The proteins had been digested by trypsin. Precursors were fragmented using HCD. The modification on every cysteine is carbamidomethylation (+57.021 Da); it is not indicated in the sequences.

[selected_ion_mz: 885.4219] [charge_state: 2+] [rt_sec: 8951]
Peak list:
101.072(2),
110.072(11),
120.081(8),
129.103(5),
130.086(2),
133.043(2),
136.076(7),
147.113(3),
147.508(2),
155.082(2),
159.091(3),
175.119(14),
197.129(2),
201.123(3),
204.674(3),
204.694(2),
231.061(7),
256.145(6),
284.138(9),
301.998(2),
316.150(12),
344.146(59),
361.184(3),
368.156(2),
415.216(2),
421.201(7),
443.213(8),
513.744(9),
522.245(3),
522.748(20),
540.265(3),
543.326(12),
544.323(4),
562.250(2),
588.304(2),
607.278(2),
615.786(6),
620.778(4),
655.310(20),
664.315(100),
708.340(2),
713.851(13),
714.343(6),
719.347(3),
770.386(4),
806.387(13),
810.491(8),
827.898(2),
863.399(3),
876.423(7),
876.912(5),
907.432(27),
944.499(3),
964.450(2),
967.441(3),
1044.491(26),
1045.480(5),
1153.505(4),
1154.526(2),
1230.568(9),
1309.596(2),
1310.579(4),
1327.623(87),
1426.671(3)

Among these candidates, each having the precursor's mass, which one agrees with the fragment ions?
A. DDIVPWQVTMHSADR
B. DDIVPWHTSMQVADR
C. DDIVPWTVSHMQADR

Option B: DDIVPWHTSMQVADR.

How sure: 0.99
Annotation:
imm Q	101.072
imm H	110.072
imm W	159.091
y1	175.119
internal-VP	197.129
b2	231.061
internal-PW-CO	256.145
internal-PW	284.138
a3	316.150
b3	344.146
y3	361.184
a4	415.216
internal-PWH	421.201
b4	443.213
y9-H2O++	513.744
b5-H2O	522.245
y9++	522.748
b5	540.265
y5	588.304
y10-NH3++	607.278
y10++	615.786
y11-H2O++	655.310
y11++	664.315
b6-H2O	708.340
y12++	713.851
y6	719.347
y13++	770.386
y7	806.387
y14++	827.898
b7	863.399
precursor-H2O++	876.423
precursor-NH3++	876.912
y8	907.432
b8	964.450
y9	1044.491
y10	1230.568
y11-H2O	1309.596
b11	1310.579
y11	1327.623
y12	1426.671